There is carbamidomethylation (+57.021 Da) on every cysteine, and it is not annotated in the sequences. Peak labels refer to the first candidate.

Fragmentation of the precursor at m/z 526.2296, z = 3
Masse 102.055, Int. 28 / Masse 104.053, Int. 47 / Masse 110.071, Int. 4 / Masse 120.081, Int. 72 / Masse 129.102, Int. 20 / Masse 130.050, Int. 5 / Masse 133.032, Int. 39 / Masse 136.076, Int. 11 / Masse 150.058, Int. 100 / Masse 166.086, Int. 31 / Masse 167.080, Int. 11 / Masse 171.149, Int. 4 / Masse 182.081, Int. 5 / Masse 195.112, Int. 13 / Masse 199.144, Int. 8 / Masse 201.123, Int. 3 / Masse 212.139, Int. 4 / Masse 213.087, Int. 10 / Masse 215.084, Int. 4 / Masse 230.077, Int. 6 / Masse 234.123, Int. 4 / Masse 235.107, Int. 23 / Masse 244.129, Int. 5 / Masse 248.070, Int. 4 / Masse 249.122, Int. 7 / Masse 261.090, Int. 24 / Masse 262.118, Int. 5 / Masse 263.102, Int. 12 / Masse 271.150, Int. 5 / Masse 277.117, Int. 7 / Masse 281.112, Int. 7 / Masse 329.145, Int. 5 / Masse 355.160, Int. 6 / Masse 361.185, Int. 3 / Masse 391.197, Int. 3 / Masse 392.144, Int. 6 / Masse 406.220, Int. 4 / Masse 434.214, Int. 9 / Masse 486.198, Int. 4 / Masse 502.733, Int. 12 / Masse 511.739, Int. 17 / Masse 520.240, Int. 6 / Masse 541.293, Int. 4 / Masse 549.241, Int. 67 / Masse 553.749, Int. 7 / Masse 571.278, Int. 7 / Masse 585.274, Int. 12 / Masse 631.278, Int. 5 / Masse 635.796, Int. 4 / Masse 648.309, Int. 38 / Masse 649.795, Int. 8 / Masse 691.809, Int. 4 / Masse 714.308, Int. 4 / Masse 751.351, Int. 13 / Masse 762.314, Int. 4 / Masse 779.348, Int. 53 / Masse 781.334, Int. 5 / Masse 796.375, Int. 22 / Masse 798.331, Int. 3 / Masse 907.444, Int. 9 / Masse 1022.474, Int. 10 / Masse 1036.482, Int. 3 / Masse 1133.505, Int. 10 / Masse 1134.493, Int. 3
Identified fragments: imm(E) (102.06), imm(M) (104.05), imm(F) (120.08), imm(Y) (136.08), y1 (150.06), internal DF-CO (235.11), internal KD (244.13), internal FE-CO (249.12), y2-H2O (261.09), internal DF (263.10), b2 (271.15), internal FE (277.12), internal KDF (391.20), internal DFE (392.14), a3 (406.22), b3 (434.21), b8-H2O++ (502.73), b8++ (511.74), internal KDFE (520.24), b4 (549.24), b9++ (585.27), b5-NH3 (631.28), b5 (648.31), b10++ (649.80), a6 (751.35), b6 (779.35), y6 (798.33), b7 (907.44), b8 (1022.47)
Likeliest peptide: RNYDVMKDFEEM, 99%
Mods: none
Theoretical neutral mass: 1575.6698 Da
Precursor error: -1.8 ppm
Explained intensity: 68%
Bonds covered: 10 of 11
Protein: Cytochrome c oxidase subunit 6C (COX6C, P09669)
Residues: 54-65
Taxon: Homo sapiens
Neutral mass: 1575.667 Da
Specificity: one end was not made by the enzyme
Residues whose order the peaks leave open: R1-N2

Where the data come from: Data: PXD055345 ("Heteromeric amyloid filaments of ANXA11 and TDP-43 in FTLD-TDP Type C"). Taxon: Homo sapiens. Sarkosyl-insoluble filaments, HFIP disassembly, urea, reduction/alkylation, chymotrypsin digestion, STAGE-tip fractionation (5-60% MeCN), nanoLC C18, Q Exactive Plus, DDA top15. Enzyme used for proteolysis: chymotrypsin. Mass spectrometer Q Exactive Plus, fragmentation HCD.